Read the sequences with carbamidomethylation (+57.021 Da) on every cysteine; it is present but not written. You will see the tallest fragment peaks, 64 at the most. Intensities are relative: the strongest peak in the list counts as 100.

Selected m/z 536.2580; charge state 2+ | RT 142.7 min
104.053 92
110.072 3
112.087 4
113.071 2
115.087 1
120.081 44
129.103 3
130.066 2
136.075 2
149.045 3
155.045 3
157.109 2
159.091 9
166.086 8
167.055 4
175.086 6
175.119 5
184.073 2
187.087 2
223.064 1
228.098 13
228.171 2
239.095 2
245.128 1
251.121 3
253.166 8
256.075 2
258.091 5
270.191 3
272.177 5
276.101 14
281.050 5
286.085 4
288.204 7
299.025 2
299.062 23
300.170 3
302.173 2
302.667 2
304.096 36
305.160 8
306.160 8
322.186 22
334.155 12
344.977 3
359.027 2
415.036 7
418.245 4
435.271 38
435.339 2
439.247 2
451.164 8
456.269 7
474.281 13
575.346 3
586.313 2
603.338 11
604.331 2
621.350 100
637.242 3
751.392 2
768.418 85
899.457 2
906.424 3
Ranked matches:
#1 (+27.99)-SGMFWLRF	90%
Theoretical neutral mass: 1070.5008 Da
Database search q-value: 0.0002
Protein match: Cytochrome b-c1 complex subunit 1, mitochondrial (Uqcrc1, Q9CZ13)
Protein positions: 473-480
Organism: Mus musculus
Measured neutral mass: 1070.501 Da
Residues whose order the peaks leave open: S1-G2
Peak identities:
104.053 → M immonium
112.087 → R-NH3 immonium
120.081 → F immonium
155.045 → b_2-H2O
159.091 → W immonium
166.086 → y_1
270.191 → internal-LR
272.177 → internal-WL-CO
276.101 → a_3
286.085 → b_3-H2O
300.170 → internal-WL
302.667 → y_4-NH3^2
304.096 → b_3
305.160 → y_2-NH3
306.160 → internal-FW-CO
322.186 → y_2
334.155 → internal-FW
418.245 → y_3-NH3
435.271 → y_3
451.164 → b_4
456.269 → internal-WLR
603.338 → y_4-H2O
621.350 → y_4
637.242 → b_5
751.392 → y_5-NH3
768.418 → y_5
899.457 → y_6
906.424 → b_7

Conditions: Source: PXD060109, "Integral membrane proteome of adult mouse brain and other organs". The biological source of the sample is Mus musculus. Sample conditions: genotype: wild type; material: skeletal muscle; extract: integral membrane fraction (carbonate-extracted); time: adult. Proteolytic enzyme: trypsin.